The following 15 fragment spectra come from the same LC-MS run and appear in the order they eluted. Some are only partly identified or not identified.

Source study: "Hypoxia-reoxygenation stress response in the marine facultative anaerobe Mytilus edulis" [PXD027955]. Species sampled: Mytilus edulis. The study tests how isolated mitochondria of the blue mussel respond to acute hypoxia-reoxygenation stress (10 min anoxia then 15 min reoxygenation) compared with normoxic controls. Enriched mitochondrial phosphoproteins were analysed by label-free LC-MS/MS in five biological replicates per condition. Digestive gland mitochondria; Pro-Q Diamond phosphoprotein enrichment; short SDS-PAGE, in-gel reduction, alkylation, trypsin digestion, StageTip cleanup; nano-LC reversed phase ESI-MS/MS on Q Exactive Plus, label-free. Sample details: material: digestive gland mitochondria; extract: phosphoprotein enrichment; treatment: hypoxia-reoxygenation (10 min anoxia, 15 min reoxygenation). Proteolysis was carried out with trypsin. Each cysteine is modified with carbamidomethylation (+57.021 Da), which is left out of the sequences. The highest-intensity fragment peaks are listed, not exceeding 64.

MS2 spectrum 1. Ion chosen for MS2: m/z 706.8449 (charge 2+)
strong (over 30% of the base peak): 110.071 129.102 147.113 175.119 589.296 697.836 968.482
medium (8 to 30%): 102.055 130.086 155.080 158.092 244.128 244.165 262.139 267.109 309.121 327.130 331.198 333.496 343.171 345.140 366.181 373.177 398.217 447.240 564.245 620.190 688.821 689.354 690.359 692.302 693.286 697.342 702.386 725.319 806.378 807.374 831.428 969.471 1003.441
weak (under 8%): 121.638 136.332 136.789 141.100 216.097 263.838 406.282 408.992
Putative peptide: QSEVHEIAQQDK with an M+1 precursor
Probability correct: 99%
From protein: non-specific serine/threonine protein kinase (MEDL_58966, A0A8S3UKW2); Stretches of unproven order: Q1-S2, A8-Q10
Labelled peaks: {"y1": 147.113, "y2": 262.139, "y5": 589.296, "y6": 702.386, "y7": 831.428, "y8": 968.482, "b2": 216.097, "b3": 345.140, "y1-18": 129.102, "y1-17": 130.086, "y2-18": 244.128, "y3-17": 373.177, "b3-18": 327.130, "b5-17": 564.245, "b6-18": 692.302, "b6-17": 693.286, "b7-17": 806.378, "prec-18^2": 697.342, "prec-17^2": 697.836, "int. HE": 267.109, "Imm-E": 102.055, "Imm-H": 110.071, "b7-17+i": 807.374}

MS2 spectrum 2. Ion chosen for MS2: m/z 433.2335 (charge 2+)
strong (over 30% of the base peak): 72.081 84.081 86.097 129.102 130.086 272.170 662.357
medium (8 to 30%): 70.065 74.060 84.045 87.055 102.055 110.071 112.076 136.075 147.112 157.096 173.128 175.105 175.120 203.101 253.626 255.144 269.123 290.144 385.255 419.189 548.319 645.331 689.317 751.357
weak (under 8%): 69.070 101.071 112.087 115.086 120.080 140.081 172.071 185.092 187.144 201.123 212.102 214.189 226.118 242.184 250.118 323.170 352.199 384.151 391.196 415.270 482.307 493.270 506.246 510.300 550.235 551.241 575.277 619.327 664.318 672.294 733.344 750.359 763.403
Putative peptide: TTNYIPR with an M+1 precursor
Probability correct: 99%
From protein: CD109 (MEDL_2887, A0A8S3PUP2); Stretches of unproven order: none
Labelled peaks: {"y1": 175.120, "y2": 272.170, "y3": 385.255, "y4": 548.319, "y5": 662.357, "y6": 763.403, "b2": 203.101, "y2-17": 255.144, "y5-17": 645.331, "y5-17^2": 323.170, "b2-18": 185.092, "b5-18": 575.277, "a1": 74.060, "a2": 175.105, "int. NYI": 391.196, "Imm-P": 70.065, "Imm-L/I": 86.097, "Imm-N": 87.055, "Imm-R-17": 112.087, "Imm-Y": 136.075}

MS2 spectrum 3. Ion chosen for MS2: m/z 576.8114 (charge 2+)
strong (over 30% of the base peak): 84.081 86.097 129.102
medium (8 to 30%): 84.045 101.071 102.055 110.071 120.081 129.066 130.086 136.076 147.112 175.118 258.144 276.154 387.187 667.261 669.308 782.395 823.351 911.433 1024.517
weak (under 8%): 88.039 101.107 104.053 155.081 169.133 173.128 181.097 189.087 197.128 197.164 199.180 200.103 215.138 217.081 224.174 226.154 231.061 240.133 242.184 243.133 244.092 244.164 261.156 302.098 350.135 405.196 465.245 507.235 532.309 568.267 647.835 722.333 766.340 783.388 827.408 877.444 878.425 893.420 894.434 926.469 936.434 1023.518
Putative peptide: KPVGASFGFGGK with an M+1 precursor
Probability correct: 80%
Labelled peaks: {"y1": 147.112, "y3": 261.156, "y5": 465.245, "y9": 827.408, "y10": 926.469, "y11": 1023.518, "b2": 226.154, "y1-18": 129.102, "y1-17": 130.086, "y9-18^2": 405.196, "a1": 101.107, "Imm-K-17": 84.081, "Imm-F": 120.081, "y11+i": 1024.517}

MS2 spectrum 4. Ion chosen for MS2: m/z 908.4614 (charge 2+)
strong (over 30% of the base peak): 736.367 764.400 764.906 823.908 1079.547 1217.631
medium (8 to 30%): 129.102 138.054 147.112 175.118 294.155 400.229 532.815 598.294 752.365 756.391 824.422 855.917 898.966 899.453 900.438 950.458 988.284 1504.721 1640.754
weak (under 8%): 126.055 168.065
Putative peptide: none found

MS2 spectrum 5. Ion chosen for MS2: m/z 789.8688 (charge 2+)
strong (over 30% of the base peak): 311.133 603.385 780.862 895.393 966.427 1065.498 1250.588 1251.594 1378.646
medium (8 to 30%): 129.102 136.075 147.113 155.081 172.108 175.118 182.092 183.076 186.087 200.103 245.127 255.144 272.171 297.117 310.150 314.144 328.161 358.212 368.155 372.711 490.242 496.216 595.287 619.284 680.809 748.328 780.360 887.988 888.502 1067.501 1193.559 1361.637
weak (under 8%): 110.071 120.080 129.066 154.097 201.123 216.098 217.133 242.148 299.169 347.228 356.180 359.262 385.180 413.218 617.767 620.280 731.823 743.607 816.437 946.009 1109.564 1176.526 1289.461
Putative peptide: QAQLNGDSSLTDNSK with an M+1 precursor
Probability correct: 40%
Could also be: AQQGNGQGVYNEWK 15%
More than one sequence is compatible with the scan.
Labelled peaks (first sequence): {"y1": 147.113, "y9": 966.427, "y12": 1250.588, "y13": 1378.646, "b2": 200.103, "b3": 328.161, "y1-18": 129.102, "b2-18": 182.092, "b2-17": 183.076, "b3-18": 310.150, "b3-17": 311.133, "b6-17": 595.287, "a2": 172.108, "prec-18^2": 780.360, "prec-17^2": 780.862, "y12+i": 1251.594}

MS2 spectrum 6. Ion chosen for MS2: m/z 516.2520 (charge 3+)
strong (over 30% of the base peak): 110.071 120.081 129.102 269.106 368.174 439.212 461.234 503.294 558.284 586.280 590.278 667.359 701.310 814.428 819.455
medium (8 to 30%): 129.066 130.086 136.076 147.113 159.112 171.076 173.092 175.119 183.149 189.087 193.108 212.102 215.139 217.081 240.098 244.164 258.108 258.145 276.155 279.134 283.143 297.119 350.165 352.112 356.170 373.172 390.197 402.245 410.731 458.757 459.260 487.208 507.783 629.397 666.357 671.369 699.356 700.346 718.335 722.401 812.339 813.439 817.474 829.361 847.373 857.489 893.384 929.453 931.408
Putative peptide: HMVAFIEQEANEK with an M+1 precursor
Probability correct: 99%
From protein: ATPeV1E (MEDL_6893, A0A8S3Q8I9); Stretches of unproven order: H1-M2
Labelled peaks: {"y1": 147.113, "y2": 276.155, "y3": 390.197, "y4": 461.234, "y5": 590.278, "y6": 718.335, "y7": 847.373, "b2": 269.106, "b3": 368.174, "b4": 439.212, "b5": 586.280, "b6": 699.356, "y1-18": 129.102, "y1-17": 130.086, "y2-18": 258.145, "y3-17": 373.172, "y6-17": 701.310, "y7-18": 829.361, "b3-18": 350.165, "a5": 558.284, "a6": 671.369, "int. EQ-18": 240.098, "int. EQ": 258.108, "Imm-H": 110.071, "Imm-F": 120.081}

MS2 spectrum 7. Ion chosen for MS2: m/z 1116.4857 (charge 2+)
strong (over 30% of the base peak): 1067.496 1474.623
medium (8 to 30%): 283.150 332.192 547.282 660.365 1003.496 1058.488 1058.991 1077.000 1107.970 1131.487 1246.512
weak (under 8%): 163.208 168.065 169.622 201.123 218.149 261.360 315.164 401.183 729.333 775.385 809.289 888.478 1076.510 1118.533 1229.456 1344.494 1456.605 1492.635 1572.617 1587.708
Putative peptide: RGS(+79.97)EESTSTVDDLDLSQNAK
Probability correct: 60%
Could also be: RGSEESTS(+79.97)TVDDLDLSQNAK 10%; RGSEES(+79.97)TSTVDDLDLSQNAK 10%
The site of the modification is ambiguous.
From protein: Leucine-rich repeat flightless-interacting protein 2 (MEDL_53540, A0A8S3U5X9)
Labelled peaks (first sequence): {"y2": 218.149, "y3": 332.192, "y5": 547.282, "y6": 660.365, "y7": 775.385, "y8": 888.478, "y9": 1003.496, "y10": 1118.533, "b11": 1229.456, "b12": 1344.494, "b14": 1572.617, "y2-17": 201.123, "y3-17": 315.164, "b3-98": 283.150, "b7-18": 809.289, "b11-98": 1131.487, "b12-98": 1246.512, "b14-98": 1474.623, "b15-98": 1587.708, "prec-98^2": 1067.496, "prec-17^2": 1107.970}

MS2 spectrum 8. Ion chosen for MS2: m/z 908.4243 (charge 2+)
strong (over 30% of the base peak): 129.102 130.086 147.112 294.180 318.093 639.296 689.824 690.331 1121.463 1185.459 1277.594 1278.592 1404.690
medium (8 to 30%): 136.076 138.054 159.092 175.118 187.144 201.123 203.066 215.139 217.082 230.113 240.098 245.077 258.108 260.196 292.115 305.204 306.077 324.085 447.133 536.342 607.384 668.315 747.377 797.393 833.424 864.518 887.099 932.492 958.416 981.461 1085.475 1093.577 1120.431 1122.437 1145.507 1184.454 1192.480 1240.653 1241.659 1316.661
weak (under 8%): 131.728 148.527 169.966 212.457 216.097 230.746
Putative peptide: SDDEQFNDEKAYLIK with an M+1 precursor
Probability correct: 95%
From protein: CAB39 (MEDL_61251, A0A8S3UV17); Stretches of unproven order: S1-D2, N7-D8, E9-K10, Y12-L13
Labelled peaks: {"y1": 147.112, "y2": 260.196, "y4": 536.342, "y5": 607.384, "y7": 864.518, "y9": 1093.577, "y10": 1240.653, "b2": 203.066, "b3": 318.093, "b4": 447.133, "y1-18": 129.102, "y1-17": 130.086, "Imm-Y": 136.076, "y10+i": 1241.659}

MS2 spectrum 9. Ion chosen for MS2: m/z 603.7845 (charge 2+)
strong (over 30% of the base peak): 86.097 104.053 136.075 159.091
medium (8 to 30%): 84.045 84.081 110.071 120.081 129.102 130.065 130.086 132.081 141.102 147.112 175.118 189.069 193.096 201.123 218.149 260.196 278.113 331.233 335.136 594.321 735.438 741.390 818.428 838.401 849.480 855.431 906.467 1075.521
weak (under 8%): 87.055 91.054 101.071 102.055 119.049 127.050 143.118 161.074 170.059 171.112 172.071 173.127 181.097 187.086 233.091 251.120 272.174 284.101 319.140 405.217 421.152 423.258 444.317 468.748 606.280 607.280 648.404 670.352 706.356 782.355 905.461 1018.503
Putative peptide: MGYNFGNYLK
Probability correct: 99%
Error: +0.4 ppm; From protein: phosphoenolpyruvate carboxykinase (GTP) (MEDL_62370, A0A8S3UYT5); Stretches of unproven order: G6-N7
Labelled peaks: {"y1": 147.112, "y2": 260.196, "y3": 423.258, "y5": 594.321, "y6": 741.390, "y7": 855.431, "y8": 1018.503, "y9": 1075.521, "b2": 189.069, "y1-18": 129.102, "y1-17": 130.086, "y7-17": 838.401, "a2": 161.074, "int. GN": 172.071, "int. YN": 278.113, "int. NFG": 319.140, "int. GYN": 335.136, "Imm-K-17": 84.081, "Imm-L/I": 86.097, "Imm-N": 87.055, "Imm-M": 104.053, "Imm-F": 120.081, "Imm-Y": 136.075}

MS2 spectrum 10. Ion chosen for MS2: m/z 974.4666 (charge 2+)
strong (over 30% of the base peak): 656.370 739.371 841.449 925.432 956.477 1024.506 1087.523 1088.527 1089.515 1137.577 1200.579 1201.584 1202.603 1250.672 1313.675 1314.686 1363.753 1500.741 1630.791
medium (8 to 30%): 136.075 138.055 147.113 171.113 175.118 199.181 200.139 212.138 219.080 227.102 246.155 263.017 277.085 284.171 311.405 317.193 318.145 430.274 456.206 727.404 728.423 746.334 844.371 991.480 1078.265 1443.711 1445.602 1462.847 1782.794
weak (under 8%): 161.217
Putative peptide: VAM(+15.99)EGELLMDNAPEIAAR with an M+2 precursor
Probability correct: 90%
From protein: Mitochondrial proton/calcium exchanger protein (MEDL_37658, A0A8S3T1Q3); Stretches of unproven order: V1-A2, E4-E6, P13-E14
Labelled peaks: {"y1": 175.118, "y2": 246.155, "y3": 317.193, "y4": 430.274, "y6": 656.370, "y7": 727.404, "y8": 841.449, "y9": 956.477, "y10": 1087.523, "y12": 1313.675, "b2": 171.113, "b3": 318.145, "b7": 746.334, "y10+i": 1088.527, "y12+i": 1314.686}

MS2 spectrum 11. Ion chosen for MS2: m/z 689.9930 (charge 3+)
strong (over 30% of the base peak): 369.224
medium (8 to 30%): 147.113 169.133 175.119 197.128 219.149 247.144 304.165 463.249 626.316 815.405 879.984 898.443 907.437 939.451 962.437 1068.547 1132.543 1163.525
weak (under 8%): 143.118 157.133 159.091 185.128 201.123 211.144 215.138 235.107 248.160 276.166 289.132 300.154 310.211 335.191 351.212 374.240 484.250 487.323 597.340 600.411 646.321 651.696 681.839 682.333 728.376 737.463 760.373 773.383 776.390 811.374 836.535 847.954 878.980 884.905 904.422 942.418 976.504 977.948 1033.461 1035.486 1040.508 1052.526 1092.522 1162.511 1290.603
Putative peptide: IADFGLCKEEMFYGASTK with an M+1 precursor
Probability correct: 99%
From protein: non-specific serine/threonine protein kinase (MEDL_25752, A0A8S3S4F5); Stretches of unproven order: I1-A2, F4-C7, G14-A15
Labelled peaks: {"y1": 147.113, "y2": 248.160, "y3": 335.191, "y5": 463.249, "y6": 626.316, "y7": 773.383, "y8": 904.422, "y9": 1033.461, "y10": 1162.511, "y11": 1290.603, "b2": 185.128, "b3": 300.154, "b10": 1163.525, "a2": 157.133}

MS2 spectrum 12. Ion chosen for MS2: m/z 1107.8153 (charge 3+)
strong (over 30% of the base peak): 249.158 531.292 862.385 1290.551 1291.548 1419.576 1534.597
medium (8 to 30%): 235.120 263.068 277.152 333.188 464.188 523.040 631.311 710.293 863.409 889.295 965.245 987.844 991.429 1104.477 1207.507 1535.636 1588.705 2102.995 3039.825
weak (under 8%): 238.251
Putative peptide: YIYNSPHNDWPSLAQDPDTDESEDPTWK with an M+1 precursor
Probability correct: 90%
From protein: beta-glucosidase (MEDL_24488, A0A8S3RP85); Stretches of unproven order: Y1-I2, Y3-D9, P11-Q15, P17-D18, T19-D20, S22-D24, P25-T26, W27-K28
Labelled peaks: {"y2": 333.188, "y4": 531.292, "y7": 862.385, "y8": 991.429, "y10": 1207.507, "y12": 1419.576, "y12^2": 710.293, "y13": 1534.597, "b2": 277.152, "b9": 1104.477, "b10": 1290.551, "a2": 249.158, "int. PHND": 464.188, "b10+i": 1291.548}

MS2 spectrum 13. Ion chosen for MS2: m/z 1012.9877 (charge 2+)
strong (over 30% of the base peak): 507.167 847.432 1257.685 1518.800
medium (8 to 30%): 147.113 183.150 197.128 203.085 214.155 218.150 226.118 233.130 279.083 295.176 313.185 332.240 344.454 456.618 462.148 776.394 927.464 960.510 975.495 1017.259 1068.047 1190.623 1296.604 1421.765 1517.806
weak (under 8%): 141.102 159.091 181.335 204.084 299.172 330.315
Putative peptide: MM(+15.99)NNPYPSILACAVDIAK with an M+1 precursor
Probability correct: 50%
Could also be: M(+15.99)MNNPYPSILACAVDIAK with an M+1 precursor 40%
The site of the modification is ambiguous.
From protein: Protein HID1,Mitochondrial dicarboxylate carrier,Mitochondrial dicarboxylate transporter (MEDL_43904, A0A8S3TBQ1)
Labelled peaks (first sequence): {"y1": 147.113, "y2": 218.150, "y7": 776.394, "y8": 847.432, "y9": 960.510, "y12": 1257.685, "y14": 1517.806, "b2": 279.083, "b4": 507.167, "y14+i": 1518.800}

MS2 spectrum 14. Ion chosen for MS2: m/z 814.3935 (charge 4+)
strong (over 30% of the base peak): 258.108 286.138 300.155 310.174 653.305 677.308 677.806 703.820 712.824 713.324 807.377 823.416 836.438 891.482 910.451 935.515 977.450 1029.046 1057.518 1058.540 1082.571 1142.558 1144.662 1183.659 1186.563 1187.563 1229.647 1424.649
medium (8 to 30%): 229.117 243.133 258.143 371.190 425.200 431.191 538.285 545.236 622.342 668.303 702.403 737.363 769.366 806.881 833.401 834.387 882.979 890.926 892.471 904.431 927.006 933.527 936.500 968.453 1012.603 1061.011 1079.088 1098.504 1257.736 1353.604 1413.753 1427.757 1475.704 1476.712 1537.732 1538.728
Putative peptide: ESIGHYHETLGEALQGTELEFSGLDIDYK with an M+3 precursor
Probability correct: 85%
From protein: Transmembrane 9 superfamily member (MEDL_48624, A0A8S3TRA1); Stretches of unproven order: E1-E12, G16-L19, G23-L24, Y28-K29
Labelled peaks: {"y2": 310.174, "y3": 425.200, "y4": 538.285, "y5": 653.305, "y7": 823.416, "y8": 910.451, "y9": 1057.518, "y10": 1186.563, "b12": 1353.604, "b12^2": 677.308, "b13": 1424.649, "b13^2": 712.824, "b14": 1537.732, "b14^2": 769.366, "b15^2": 833.401, "b12-18^2": 668.303, "b13-18^2": 703.820, "b18-17^2": 968.453, "int. GEA": 258.108, "int. SIG": 258.143, "int. GLD": 286.138, "int. LGE": 300.155, "int. LGEA": 371.190, "b12^2+i": 677.806, "b13^2+i": 713.324, "y10+i": 1187.563, "b14+i": 1538.728}

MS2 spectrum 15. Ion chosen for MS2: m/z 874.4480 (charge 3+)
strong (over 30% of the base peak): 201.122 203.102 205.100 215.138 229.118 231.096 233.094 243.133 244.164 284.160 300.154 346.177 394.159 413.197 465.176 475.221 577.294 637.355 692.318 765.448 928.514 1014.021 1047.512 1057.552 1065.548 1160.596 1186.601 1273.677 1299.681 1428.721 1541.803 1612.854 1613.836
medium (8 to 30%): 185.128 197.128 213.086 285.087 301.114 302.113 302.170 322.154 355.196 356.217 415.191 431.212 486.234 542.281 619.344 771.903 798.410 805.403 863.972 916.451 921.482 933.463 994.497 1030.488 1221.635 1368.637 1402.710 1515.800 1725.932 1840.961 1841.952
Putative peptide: SITEYWDLALEIEEYKTEFLK with an M+1 precursor
Probability correct: 90%
Stretches of unproven order: S1-I2, T17-K21
Labelled peaks: {"y5": 637.355, "y6": 765.448, "y7": 928.514, "y8": 1057.552, "y9": 1186.601, "y10": 1299.681, "y11": 1428.721, "y12": 1541.803, "y13": 1612.854, "y14": 1725.932, "y15": 1840.961, "y16^2": 1014.021, "b2": 201.122, "b3": 302.170, "b4": 431.212, "y5-18": 619.344, "y13-17^2": 798.410, "b3-18": 284.160, "b4-18": 413.197, "int. DLA": 300.154, "int. LEI": 356.217, "int. TEY": 394.159, "int. YWD": 465.176, "int. WDLA": 486.234, "y15+i": 1841.952}